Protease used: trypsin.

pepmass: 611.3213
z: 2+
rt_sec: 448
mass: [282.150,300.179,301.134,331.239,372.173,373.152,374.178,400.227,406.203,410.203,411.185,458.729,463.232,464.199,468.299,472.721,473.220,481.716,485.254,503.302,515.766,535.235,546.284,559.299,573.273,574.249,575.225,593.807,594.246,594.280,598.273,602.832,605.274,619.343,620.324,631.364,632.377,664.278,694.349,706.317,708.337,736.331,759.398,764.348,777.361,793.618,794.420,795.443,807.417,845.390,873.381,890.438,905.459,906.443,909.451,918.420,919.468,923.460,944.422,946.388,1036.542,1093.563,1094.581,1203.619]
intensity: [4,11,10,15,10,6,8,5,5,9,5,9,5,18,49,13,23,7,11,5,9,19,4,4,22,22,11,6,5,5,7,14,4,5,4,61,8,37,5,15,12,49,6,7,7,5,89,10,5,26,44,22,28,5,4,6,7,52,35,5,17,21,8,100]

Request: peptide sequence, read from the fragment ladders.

Precursor m/z 611.3213 at 2+ works out to 1220.628 Da neutral mass.

y series, read from the C-terminus, beginning at water plus a proton (19.018):
y? 331.239: +312.221 = possibly R + R
y? 468.299: +137.060 = H
y? 631.364: +163.065 = Y
y? 794.420: +163.056 = Y
y? 923.460: +129.040 = E
y? 1036.542: +113.082 = L/I
y? 1093.563: +57.021 = G
Going from the last y ion to the whole peptide (MH+): 128.07 = Q

That gives QGLEYYH<312.221>; these steps do not settle the rest. Each L may be isoleucine.

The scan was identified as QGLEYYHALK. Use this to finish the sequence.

312.221 Da is ALK, whose residues add up to 312.216.
Total: 1220.619 Da calculated, 1220.628 Da from the precursor.

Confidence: 99%
Assigned peaks: b3-17 (282.150) | y3 (331.239) | b4-18 (410.203) | b4-17 (411.185) | y4 (468.299) | b8-18^2 (472.721) | b8^2 (481.716) | b5-18 (573.273) | b5-17 (574.249) | y5 (631.364) | b6-18 (736.331) | y6 (794.420) | b7-18 (873.381) | y7-18 (905.459) | y7-17 (906.443) | y7 (923.460) | b8-18 (944.422) | y8 (1036.542) | y9 (1093.563)